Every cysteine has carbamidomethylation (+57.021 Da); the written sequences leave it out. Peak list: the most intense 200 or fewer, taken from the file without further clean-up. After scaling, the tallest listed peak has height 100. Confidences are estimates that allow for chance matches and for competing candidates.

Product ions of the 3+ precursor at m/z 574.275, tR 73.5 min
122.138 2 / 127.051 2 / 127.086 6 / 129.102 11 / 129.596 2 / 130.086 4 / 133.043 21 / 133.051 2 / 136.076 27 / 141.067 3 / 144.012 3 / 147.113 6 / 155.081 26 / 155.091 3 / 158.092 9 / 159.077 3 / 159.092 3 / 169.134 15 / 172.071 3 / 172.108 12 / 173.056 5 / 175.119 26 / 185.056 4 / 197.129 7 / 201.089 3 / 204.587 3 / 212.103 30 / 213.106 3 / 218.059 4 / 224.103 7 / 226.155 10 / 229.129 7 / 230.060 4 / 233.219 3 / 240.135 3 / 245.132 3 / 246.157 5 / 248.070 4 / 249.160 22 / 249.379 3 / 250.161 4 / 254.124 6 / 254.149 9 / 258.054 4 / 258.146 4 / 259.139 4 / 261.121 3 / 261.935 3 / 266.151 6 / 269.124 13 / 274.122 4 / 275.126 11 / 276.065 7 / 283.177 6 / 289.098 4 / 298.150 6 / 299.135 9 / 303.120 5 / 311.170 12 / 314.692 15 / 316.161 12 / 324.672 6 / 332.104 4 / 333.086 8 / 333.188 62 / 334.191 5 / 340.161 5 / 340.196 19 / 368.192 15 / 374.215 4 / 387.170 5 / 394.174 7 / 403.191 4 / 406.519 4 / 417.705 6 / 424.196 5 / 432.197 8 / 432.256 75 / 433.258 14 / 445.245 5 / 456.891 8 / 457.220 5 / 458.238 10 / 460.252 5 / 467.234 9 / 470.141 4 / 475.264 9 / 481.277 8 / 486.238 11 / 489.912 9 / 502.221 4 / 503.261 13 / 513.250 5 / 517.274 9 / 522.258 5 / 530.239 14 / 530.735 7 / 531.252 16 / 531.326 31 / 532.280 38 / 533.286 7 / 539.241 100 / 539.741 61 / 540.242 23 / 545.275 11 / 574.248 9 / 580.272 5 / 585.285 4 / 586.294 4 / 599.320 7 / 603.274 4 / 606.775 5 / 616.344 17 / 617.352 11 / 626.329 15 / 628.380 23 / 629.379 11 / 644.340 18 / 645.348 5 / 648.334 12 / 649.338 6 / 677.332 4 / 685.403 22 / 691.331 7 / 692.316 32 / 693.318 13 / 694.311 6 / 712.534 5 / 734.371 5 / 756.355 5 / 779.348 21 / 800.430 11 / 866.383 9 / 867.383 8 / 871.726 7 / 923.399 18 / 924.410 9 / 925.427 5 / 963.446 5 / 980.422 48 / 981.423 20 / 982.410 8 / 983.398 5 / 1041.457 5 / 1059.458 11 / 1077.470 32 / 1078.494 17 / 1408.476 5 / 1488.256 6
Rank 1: LYGGPGVPGGSSCGTQAR
Conf.: 99%
Formula: C71H113N23O25S | Monoisotopic mass: 1719.7999 Da | Matched intensity: 47% | Cleavages seen: 12 of 17 | Neutral mass: 1719.803 Da
Annotated peaks: imm(C(cam)) (133.04) | imm(Y) (136.08) | y1-NH3 (158.09) | y1 (175.12) | int. GGP (212.10) | int. GGP M+1 (213.11) | y2-NH3 (229.13) | y2 (246.16) | a2 (249.16) | a2 M+1 (250.16) | int. PGV (254.15) | int. GGPG (269.12) | int. PGGS (299.14) | int. GPGV (311.17) | y3 (374.22) | y4-NH3 (458.24) | y4 (475.26) | a6 (517.27) | y11-H2O++ (530.24) | y5 (532.28) | y5 M+1 (533.29) | y11++ (539.24) | y11++ M+1 (539.74) | y11++ M+2 (540.24) | b6 (545.28) | a7 (616.34) | a7 M+1 (617.35) | b7-H2O (626.33) | b7 (644.34) | b7 M+1 (645.35) | y6 (692.32) | y6 M+1 (693.32) | y7 (779.35) | y8 (866.38) | y8 M+1 (867.38) | y9 (923.40) | y9 M+1 (924.41) | y10 (980.42) | y10 M+1 (981.42) | y11-H2O (1059.46) | y11 (1077.47)

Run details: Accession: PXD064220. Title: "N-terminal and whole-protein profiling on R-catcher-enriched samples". Sample details: organism: Homo sapiens; material: cell line lysate, R-catcher-enriched proteins; treatment: R-catcher pull-down (N-terminal arginylation binder); extract: whole-protein tryptic digest, high-pH RPLC fractionated; fraction: high-pH fraction 02. The digestion used trypsin. Fragmentation by HCD; spectra measured on Q Exactive.